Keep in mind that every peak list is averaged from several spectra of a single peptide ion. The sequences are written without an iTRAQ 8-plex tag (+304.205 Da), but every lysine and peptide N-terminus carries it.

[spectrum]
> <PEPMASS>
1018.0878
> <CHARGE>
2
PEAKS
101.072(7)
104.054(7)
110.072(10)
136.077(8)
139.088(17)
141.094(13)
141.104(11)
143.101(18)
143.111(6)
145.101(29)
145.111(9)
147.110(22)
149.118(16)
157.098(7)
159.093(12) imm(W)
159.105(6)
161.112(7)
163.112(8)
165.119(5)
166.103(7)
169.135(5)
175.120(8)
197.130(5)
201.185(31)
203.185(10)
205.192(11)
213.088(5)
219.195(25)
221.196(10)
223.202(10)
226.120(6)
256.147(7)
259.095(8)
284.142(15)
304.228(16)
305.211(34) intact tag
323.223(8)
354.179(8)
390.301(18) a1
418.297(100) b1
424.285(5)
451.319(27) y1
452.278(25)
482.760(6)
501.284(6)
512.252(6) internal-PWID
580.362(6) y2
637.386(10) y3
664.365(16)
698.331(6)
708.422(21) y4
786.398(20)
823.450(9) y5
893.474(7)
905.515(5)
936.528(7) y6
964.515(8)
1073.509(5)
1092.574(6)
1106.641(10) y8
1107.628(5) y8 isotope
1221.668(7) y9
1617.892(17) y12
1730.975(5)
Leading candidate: LPWIDGLLDAGEK
Match probability: 0.99
Modified residues: only the fixed ones
Elemental formula: C80[13C]14H151N21[15N]2O26
Calculated mass: 2034.1611 Da
Share of listed intensity explained: 36%
Cleavages seen: 9 of 12
Residues the ladder does not order: P2-I4, G6-L7

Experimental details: Species of origin: Escherichia coli. MS/MS fragmentation: HCD.